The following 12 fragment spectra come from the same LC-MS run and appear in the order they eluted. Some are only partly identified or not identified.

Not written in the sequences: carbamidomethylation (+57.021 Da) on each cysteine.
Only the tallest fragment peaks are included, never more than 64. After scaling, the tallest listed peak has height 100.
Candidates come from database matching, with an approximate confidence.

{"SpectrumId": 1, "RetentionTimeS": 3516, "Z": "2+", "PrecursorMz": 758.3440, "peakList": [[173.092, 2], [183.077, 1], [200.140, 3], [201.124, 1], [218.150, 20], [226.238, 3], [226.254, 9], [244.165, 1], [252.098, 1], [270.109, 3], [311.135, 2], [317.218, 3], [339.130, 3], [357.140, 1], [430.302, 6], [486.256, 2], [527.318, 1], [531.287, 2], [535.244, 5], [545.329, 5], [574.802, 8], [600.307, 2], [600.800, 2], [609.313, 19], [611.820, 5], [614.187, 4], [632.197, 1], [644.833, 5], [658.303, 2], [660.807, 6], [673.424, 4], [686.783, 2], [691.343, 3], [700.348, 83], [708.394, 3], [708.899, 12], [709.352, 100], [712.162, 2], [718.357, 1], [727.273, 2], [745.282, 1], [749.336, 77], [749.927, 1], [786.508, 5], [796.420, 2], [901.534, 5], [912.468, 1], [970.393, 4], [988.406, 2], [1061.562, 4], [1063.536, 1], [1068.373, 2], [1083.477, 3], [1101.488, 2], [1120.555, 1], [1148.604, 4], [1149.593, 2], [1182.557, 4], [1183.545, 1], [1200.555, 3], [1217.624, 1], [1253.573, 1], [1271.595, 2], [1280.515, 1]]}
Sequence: EAS[+79.9663]SCDLKDLVAK [0.99]
Modified residues: phosphorylation on S3
Calculated monoisotopic mass: 1514.6688 Da
Bonds covered: 10 of 12
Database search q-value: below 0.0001
Interpreted peaks: 173.092 [a2], 183.077 [b2-18], 200.140 [y2-18], 201.124 [y2-17], 218.150 [y2], 270.109 [b3-98], 317.218 [y3], 357.140 [b4-98], 430.302 [y4], 527.318 [y5-18], 531.287 [y9^2], 545.329 [y5], 574.802 [y10^2], 609.313 [y11-98^2], 632.197 [b6-98], 644.833 [y12-98^2], 658.303 [y11^2], 673.424 [y6], 709.352 [parent-98^2], 712.162 [b6-18], 745.282 [b7-98], 749.336 [parent-18^2], 786.508 [y7], 901.534 [y8], 988.406 [b9-98], 1061.562 [y9], 1068.373 [b9-18], 1101.488 [b10-98], 1148.604 [y10], 1200.555 [b11-98], 1217.624 [y11-98], 1271.595 [b12-98], 1280.515 [b11-18]

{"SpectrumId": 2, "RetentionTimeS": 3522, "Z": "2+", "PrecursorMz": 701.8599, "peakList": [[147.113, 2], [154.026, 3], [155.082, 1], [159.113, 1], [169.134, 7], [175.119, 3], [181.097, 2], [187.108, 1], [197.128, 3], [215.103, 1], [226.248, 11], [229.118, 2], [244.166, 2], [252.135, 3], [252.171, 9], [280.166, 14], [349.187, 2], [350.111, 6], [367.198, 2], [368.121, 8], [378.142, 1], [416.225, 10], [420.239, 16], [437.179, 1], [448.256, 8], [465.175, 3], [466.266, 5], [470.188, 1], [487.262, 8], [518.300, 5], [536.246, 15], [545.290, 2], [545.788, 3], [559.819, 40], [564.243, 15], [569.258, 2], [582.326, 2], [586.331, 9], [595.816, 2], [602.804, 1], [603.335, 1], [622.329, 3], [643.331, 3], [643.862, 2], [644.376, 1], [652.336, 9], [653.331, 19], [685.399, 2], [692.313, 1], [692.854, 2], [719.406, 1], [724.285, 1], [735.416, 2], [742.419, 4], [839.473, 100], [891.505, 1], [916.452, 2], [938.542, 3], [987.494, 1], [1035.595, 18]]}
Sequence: VST[+79.9663]PVPGVVAPGSR [0.99]
Modified residues: phosphorylation on T3
Calculated monoisotopic mass: 1401.7017 Da
Bonds covered: 10 of 13
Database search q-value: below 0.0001
Interpreted peaks: 155.082 [internal PG], 159.113 [a2], 169.134 [internal PV-28], 175.119 [y1], 187.108 [b2], 197.128 [internal PV], 350.111 [b3-18], 367.198 [b4-98], 368.121 [b3], 378.142 [internal T[+79.9663]PV], 416.225 [y4], 420.239 [y9^2], 437.179 [a4], 465.175 [b4], 466.266 [b5-98], 487.262 [y5], 518.300 [y11^2], 536.246 [a5], 559.819 [y12-98^2], 564.243 [b5], 586.331 [y6], 603.335 [y13-98^2], 685.399 [y7], 692.854 [parent-18^2], 719.406 [b8-98], 742.419 [y8], 839.473 [y9], 916.452 [b9], 938.542 [y10], 987.494 [b10], 1035.595 [y11]

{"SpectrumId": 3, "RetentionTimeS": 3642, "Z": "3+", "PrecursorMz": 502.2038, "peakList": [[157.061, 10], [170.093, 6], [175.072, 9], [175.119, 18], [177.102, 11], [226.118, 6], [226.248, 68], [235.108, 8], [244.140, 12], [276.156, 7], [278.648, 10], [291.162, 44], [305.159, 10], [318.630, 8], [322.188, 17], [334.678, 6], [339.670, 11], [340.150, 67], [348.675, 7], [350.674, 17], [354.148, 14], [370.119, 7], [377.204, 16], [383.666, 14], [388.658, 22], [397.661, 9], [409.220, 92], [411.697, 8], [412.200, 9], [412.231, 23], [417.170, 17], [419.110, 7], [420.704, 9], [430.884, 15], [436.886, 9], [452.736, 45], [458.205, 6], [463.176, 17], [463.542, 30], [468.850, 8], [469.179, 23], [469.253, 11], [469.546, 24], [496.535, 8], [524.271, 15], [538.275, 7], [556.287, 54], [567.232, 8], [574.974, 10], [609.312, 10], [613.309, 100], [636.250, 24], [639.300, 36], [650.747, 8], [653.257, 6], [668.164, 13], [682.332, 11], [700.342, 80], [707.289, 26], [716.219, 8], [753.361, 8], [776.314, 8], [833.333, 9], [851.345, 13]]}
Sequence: RSS[+79.9663]VGS[+79.9663]ASGFSFR [0.85]; alternatively RS[+79.9663]SVGS[+79.9663]ASGFSFR [0.10]
Modified residues: phosphorylation on S3 and phosphorylation on S6
Calculated monoisotopic mass: 1503.5909 Da
Bonds covered: 8 of 12
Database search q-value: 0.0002
Interpreted peaks for the leading candidate: 175.119 [y1], 235.108 [internal FS], 244.140 [b2], 278.648 [y4^2], 305.159 [y2-17], 318.630 [b6-98^2], 322.188 [y2], 350.674 [y6^2], 354.148 [b7-98^2], 397.661 [b8-98^2], 409.220 [y3], 412.231 [b4-98], 420.704 [y8-98^2], 469.253 [b5-98], 469.546 [parent-98^3], 538.275 [y4-18], 556.287 [y4], 567.232 [b5], 613.309 [y5], 636.250 [b6-98], 682.332 [y6-18], 700.342 [y6], 707.289 [b7-98], 716.219 [b6-18], 753.361 [y7-18], 851.345 [b9-98]

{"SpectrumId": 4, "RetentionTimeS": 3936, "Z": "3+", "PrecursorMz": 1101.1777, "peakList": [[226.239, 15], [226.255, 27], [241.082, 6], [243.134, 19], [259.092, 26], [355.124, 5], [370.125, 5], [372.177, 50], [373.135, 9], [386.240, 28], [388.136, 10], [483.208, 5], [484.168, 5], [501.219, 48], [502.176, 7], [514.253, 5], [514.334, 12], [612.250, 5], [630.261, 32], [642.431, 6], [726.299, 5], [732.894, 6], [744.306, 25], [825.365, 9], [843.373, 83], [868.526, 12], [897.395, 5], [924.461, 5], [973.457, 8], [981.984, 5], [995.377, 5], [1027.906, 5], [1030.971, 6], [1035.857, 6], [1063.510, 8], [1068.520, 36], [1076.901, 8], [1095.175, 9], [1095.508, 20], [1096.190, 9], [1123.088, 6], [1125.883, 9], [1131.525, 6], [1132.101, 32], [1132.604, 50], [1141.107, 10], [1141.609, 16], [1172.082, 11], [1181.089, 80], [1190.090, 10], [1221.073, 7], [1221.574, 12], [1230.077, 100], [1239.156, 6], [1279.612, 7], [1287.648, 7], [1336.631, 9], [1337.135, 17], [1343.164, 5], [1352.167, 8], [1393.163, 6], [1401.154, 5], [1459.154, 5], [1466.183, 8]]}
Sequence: [+42.0106]-SIEEENVPTTVDS[+79.9663]GAADTTVKS[+79.9663]PEKKPAAK [0.55]; alternatively [+42.0106]-SIEEENVPTTVDSGAADTT[+79.9663]VKS[+79.9663]PEKKPAAK [0.10]; alternatively [+42.0106]-SIEEENVPTTVDSGAADT[+79.9663]TVKS[+79.9663]PEKKPAAK [0.10]; alternatively [+42.0106]-SIEEENVPTTVDS[+79.9663]GAADT[+79.9663]TVKSPEKKPAAK [0.10]; alternatively another sequence or form [0.15]
Interpreted peaks for the leading candidate: 241.082 [internal EE-18], 243.134 [b2], 259.092 [internal EE], 355.124 [internal EEN-18], 370.125 [internal EEE-18], 372.177 [b3], 373.135 [internal EEN], 386.240 [y4], 388.136 [internal EEE], 483.208 [b4-18], 501.219 [b4], 502.176 [internal EEEN], 514.253 [internal PTTVD], 514.334 [y5], 612.250 [b5-18], 630.261 [b5], 642.431 [y6], 726.299 [b6-18], 732.894 [y13^2], 744.306 [b6], 825.365 [b7-18], 843.373 [b7], 868.526 [y8], 924.461 [y18-98^2], 973.457 [y18^2], 981.984 [y19-98^2], 1030.971 [y19^2], 1068.520 [parent-98^3], 1095.175 [parent-18^3], 1095.508 [parent-17^3], 1181.089 [y23-98^2], 1221.073 [y23-18^2], 1221.574 [y23-17^2], 1230.077 [y23^2], 1279.612 [y24^2], 1287.648 [y25-98^2], 1336.631 [y25^2], 1337.135 [y25^2 M+1], 1352.167 [y26-98^2], 1401.154 [y26^2]

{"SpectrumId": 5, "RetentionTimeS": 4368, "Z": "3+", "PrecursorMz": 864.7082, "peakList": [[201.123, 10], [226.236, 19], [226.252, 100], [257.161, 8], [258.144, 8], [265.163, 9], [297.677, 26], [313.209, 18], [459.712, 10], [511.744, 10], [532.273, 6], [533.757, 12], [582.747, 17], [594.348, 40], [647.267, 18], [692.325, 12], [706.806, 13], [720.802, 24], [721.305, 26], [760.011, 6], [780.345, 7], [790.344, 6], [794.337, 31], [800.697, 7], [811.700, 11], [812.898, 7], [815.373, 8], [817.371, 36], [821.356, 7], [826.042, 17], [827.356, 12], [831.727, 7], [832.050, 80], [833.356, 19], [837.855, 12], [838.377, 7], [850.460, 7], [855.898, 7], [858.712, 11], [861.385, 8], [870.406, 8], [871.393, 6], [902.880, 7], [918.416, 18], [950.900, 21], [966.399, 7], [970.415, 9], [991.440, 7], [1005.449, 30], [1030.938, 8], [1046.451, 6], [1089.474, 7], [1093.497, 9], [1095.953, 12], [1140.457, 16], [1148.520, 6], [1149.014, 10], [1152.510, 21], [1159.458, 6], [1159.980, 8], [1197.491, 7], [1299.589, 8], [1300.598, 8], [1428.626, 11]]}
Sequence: RRPTT[+79.9663]PEMDEFFSGAEEEQQK [0.70]; alternatively RRPT[+79.9663]TPEMDEFFSGAEEEQQK [0.30]
Interpreted peaks for the leading candidate: 257.161 [y2-18], 258.144 [y2-17], 297.677 [b5-98^2], 313.209 [b2], 459.712 [b7^2], 532.273 [y4], 533.757 [b9-98^2], 582.747 [b9^2], 594.348 [b5-98], 647.267 [b10^2], 692.325 [b5], 720.802 [b11^2], 721.305 [b11^2 M+1], 794.337 [b12^2], 817.371 [b14-98^2], 832.050 [parent-98^3], 837.855 [b13^2], 858.712 [parent-18^3], 861.385 [y7], 918.416 [b7], 950.900 [y16^2], 966.399 [b16^2], 1005.449 [y9], 1030.938 [b17^2], 1046.451 [b18-98^2], 1140.457 [y19^2], 1152.510 [y10], 1299.589 [y11], 1300.598 [y11 M+1], 1428.626 [y12]

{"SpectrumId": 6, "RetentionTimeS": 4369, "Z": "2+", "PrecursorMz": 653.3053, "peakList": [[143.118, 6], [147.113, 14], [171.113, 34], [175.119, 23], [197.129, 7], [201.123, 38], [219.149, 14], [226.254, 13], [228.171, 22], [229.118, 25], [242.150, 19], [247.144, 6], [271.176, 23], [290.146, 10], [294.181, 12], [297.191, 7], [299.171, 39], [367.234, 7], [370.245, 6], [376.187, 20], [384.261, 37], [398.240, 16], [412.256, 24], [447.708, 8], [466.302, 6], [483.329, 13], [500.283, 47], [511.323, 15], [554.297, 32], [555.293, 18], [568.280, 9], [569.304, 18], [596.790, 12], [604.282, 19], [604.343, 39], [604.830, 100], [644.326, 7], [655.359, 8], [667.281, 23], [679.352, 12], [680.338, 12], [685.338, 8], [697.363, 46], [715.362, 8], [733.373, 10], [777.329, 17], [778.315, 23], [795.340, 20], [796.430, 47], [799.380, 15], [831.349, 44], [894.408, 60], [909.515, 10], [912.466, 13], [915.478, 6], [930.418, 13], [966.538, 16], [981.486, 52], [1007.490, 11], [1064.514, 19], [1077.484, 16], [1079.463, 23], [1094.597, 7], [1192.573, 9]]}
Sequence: DIFVSVTTS[+79.9663]EK [0.30]; alternatively DIFVS[+79.9663]VTTSEK [0.25]; alternatively DIFVSVT[+79.9663]TSEK [0.15]; alternatively DIFVSVTT[+79.9663]SEK [0.15]
Interpreted peaks for the leading candidate: 147.113 [y1], 201.123 [a2], 229.118 [b2], 376.187 [b3], 733.373 [y7-98], 831.349 [y7], 930.418 [y8], 1077.484 [y9]

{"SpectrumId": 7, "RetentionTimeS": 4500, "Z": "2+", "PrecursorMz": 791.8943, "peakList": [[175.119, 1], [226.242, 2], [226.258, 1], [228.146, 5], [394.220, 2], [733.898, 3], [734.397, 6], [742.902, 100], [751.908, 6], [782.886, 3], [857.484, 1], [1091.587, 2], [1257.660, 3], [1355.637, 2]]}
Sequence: RAPS[+79.9663]FSGPLNLSTR [0.90]
Modified residues: phosphorylation on S4
Calculated monoisotopic mass: 1581.7665 Da
Bonds covered: 4 of 13
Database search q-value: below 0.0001
Interpreted peaks: 175.119 [y1], 228.146 [b2], 394.220 [b4-98], 742.902 [parent-98^2], 782.886 [parent-18^2], 857.484 [y8], 1091.587 [y10], 1257.660 [y12-98], 1355.637 [y12]

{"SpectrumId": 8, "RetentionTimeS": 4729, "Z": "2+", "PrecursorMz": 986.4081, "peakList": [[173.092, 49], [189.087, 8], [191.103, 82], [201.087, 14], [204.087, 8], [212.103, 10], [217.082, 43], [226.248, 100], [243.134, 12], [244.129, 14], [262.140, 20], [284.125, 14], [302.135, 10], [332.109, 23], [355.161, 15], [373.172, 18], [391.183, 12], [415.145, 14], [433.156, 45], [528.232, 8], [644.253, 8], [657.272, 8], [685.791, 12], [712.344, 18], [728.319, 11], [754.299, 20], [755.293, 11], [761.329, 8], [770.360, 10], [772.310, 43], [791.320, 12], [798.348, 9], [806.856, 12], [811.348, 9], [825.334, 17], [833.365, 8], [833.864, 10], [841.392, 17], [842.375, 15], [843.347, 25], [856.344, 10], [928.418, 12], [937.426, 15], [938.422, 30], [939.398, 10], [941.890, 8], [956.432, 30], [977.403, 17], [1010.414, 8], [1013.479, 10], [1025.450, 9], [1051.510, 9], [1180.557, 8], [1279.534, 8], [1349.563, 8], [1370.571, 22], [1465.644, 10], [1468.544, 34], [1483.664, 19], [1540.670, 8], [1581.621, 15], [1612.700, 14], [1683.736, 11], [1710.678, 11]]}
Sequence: SEDTPNGAALST[+79.9663]DEIEATA [0.50]; alternatively SEDTPNGAALS[+79.9663]TDEIEATA [0.50]
Interpreted peaks for the leading candidate: 173.092 [y2-18], 189.087 [a2], 191.103 [y2], 201.087 [internal EA], 212.103 [internal PN], 217.082 [b2], 243.134 [internal EI], 244.129 [y3-18], 262.140 [y3], 284.125 [internal EAT-18], 302.135 [internal EAT], 332.109 [b3], 373.172 [y4-18], 391.183 [y4], 415.145 [b4-18], 433.156 [b4], 644.253 [b6], 754.299 [b8-18], 772.310 [b8], 825.334 [b9-18], 843.347 [b9], 937.426 [parent-98^2], 938.422 [b10-18], 939.398 [b10-17], 956.432 [b10], 977.403 [parent-18^2], 1025.450 [b11-18], 1370.571 [b14-98], 1468.544 [b14], 1483.664 [b15-98], 1581.621 [b15], 1612.700 [b16-98], 1683.736 [b17-98], 1710.678 [b16]

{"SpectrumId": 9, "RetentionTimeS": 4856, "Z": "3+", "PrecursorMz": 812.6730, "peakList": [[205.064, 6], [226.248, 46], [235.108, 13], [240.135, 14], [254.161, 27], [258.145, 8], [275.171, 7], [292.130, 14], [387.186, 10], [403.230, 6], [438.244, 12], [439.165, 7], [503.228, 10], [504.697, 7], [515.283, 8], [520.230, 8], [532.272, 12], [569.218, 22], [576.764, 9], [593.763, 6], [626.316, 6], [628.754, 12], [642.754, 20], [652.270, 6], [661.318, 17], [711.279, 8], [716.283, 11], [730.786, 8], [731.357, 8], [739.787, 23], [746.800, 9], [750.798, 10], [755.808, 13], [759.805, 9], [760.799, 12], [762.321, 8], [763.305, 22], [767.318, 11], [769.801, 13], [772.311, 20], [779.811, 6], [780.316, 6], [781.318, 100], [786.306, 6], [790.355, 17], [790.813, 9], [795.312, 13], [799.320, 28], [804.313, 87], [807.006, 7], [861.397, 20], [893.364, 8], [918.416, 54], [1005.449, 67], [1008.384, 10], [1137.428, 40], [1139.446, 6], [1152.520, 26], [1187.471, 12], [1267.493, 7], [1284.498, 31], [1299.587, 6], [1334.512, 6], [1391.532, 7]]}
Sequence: RPTT[+79.9663]PEMDEFFSGAEEEQQK [0.70]; alternatively RPT[+79.9663]TPEMDEFFSGAEEEQQK [0.25]
Interpreted peaks for the leading candidate: 235.108 [internal FS], 254.161 [b2], 258.145 [y2-17], 275.171 [y2], 292.130 [internal FSG], 403.230 [y3], 438.244 [b4-98], 503.228 [y9^2], 504.697 [b8^2], 520.230 [b9-98^2], 532.272 [y4], 569.218 [b9^2], 576.764 [y10^2], 593.763 [b10-98^2], 642.754 [b10^2], 661.318 [y5], 716.283 [b11^2], 750.798 [b12-18^2], 759.805 [b12^2], 762.321 [b6], 790.355 [y6], 807.006 [parent-17^3], 861.397 [y7], 893.364 [b7], 918.416 [y8], 1005.449 [y9], 1008.384 [b8], 1137.428 [b9], 1152.520 [y10], 1284.498 [b10], 1299.587 [y11]

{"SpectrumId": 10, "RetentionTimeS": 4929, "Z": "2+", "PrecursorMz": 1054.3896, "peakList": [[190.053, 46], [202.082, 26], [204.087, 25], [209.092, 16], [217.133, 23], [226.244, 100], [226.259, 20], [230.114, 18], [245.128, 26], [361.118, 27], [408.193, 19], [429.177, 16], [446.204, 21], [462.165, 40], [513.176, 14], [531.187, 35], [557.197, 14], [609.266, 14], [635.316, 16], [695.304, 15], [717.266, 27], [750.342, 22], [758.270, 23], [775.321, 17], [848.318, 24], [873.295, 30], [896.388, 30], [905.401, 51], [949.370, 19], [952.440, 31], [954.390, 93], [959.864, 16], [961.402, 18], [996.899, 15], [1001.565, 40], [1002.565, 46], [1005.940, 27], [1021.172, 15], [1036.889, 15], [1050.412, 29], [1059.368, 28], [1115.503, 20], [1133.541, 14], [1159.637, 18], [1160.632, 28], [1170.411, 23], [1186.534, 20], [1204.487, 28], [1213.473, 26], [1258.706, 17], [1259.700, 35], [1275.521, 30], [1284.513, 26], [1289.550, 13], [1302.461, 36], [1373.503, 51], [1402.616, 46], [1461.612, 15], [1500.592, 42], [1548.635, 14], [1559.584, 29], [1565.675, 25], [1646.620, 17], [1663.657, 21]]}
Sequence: [+42.0106]-M[+15.9949]NGTSWADQWDNSGDS[+79.9663]AK [0.95]
Modified residues: acetylation on the N-terminus, oxidation on M1 and phosphorylation on S16
Calculated monoisotopic mass: 2106.7626 Da
Bonds covered: 10 of 17
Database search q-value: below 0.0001
Interpreted peaks: 190.053 [b1], 361.118 [b3], 446.204 [internal TSWA], 462.165 [b4], 531.187 [b5-18], 557.197 [y5], 717.266 [b6-18], 758.270 [y7], 775.321 [y8-98], 873.295 [y8], 959.864 [y17^2], 961.402 [y9-98], 1059.368 [y9], 1170.411 [y10-17], 1204.487 [y11-98], 1275.521 [y12-98], 1302.461 [y11], 1373.503 [y12], 1461.612 [y13-98], 1548.635 [y14-98], 1559.584 [y13], 1646.620 [y14]

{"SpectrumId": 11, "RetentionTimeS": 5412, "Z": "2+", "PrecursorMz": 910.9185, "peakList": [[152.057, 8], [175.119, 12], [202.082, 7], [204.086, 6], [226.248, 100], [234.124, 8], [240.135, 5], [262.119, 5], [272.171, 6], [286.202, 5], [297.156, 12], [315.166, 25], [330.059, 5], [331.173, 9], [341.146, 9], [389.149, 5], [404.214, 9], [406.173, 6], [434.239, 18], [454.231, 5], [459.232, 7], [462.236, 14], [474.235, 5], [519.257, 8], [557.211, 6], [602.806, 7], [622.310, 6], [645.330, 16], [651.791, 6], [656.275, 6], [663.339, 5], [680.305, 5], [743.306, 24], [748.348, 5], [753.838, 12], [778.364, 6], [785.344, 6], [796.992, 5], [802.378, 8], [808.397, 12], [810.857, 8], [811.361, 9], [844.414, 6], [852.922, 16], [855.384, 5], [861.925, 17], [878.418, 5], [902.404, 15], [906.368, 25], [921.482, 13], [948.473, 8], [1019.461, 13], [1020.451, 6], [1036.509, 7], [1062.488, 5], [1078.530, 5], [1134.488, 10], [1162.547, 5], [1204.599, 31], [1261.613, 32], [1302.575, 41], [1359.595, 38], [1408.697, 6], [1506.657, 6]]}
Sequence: LSNFGPADLYSVQSS[+79.9663]R [0.70]; alternatively LSNFGPADLYSVQS[+79.9663]SR [0.30]
Interpreted peaks for the leading candidate: 175.119 [y1], 202.082 [internal SN], 234.124 [internal NF-28], 262.119 [internal NF], 297.156 [b3-18], 315.166 [b3], 331.173 [y3-98], 341.146 [internal GPAD], 406.173 [internal SNFG], 434.239 [a4], 459.232 [y4-98], 462.236 [b4], 519.257 [b5], 557.211 [y4], 602.806 [y11-98^2], 645.330 [y6-98], 651.791 [y11^2], 656.275 [y5], 680.305 [y12^2], 743.306 [y6], 753.838 [y13^2], 785.344 [b8-17], 802.378 [b8], 808.397 [y7-98], 810.857 [y14^2], 811.361 [y14^2 M+1], 861.925 [parent-98^2], 902.404 [parent-17^2], 906.368 [y7], 921.482 [y8-98], 1019.461 [y8], 1036.509 [y9-98], 1078.530 [b10], 1134.488 [y9], 1204.599 [y11-98], 1261.613 [y12-98], 1302.575 [y11], 1359.595 [y12], 1408.697 [y13-98], 1506.657 [y13]

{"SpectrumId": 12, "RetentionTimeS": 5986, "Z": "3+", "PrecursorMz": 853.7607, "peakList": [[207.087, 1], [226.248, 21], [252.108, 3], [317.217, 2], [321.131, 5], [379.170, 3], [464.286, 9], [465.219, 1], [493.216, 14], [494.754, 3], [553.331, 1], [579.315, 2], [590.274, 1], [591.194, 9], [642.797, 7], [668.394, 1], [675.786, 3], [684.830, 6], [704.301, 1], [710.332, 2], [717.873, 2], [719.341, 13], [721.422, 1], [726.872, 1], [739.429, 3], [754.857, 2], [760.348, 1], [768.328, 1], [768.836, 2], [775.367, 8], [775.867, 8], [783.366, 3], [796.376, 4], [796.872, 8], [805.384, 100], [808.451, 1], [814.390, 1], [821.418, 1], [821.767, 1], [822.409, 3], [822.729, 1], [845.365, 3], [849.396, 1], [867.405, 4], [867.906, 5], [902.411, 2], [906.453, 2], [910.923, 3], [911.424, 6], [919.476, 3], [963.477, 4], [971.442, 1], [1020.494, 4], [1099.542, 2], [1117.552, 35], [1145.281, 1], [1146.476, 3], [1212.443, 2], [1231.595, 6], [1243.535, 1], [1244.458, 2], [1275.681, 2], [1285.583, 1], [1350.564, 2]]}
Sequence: VSPASILASPSPPAPTS[+79.9663]PSSSSISVR [0.80]; alternatively another sequence or form [0.20]
Interpreted peaks: 494.754 [y10-98^2], 642.797 [y12^2], 668.394 [b7], 721.422 [b8-18], 739.429 [b8], 775.367 [y15^2], 775.867 [y15^2 M+1], 808.451 [b9-18], 867.405 [y17^2], 867.906 [y17^2 M+1], 902.411 [y18-17^2], 910.923 [y18^2], 911.424 [y18^2 M+1], 919.476 [y9], 1275.681 [b14]

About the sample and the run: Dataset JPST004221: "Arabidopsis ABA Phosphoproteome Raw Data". Source organism: Arabidopsis thaliana. Proteolysis: trypsin. Tandem mass spectra were obtained on Q Exactive by means of HCD fragmentation.